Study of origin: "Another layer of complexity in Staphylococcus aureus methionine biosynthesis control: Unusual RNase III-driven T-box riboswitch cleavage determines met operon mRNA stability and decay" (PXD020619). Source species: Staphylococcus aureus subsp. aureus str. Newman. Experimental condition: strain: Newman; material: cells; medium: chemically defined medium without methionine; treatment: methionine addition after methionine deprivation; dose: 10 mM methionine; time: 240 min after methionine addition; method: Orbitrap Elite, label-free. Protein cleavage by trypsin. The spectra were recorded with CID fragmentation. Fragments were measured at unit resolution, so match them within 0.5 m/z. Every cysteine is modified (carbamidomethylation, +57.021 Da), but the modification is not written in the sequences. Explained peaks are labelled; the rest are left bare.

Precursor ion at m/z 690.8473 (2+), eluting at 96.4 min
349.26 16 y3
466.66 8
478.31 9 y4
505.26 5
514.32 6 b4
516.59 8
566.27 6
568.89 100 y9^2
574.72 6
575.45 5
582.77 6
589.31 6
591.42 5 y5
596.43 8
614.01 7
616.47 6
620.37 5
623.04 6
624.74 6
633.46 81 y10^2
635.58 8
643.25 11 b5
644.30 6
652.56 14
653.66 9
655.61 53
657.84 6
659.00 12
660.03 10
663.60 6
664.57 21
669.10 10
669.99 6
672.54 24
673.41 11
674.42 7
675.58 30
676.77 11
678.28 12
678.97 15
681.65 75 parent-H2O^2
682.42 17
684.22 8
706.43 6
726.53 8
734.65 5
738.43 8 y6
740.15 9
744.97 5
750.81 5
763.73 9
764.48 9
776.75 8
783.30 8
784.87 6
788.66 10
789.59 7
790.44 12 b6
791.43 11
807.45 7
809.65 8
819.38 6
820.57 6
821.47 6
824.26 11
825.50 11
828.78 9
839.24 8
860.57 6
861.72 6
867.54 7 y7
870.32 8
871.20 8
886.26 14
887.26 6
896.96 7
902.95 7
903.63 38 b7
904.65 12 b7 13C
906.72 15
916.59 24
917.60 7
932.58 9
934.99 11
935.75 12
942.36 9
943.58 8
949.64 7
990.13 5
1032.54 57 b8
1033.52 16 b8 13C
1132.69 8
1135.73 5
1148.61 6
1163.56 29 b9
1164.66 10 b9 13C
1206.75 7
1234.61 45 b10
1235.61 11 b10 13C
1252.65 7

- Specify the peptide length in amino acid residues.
  Residue count: 11.

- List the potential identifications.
  DELREFIEMAK
Match probability: 0.99

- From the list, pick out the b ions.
  b4, b5, b6, b7, b8, b9 and b10.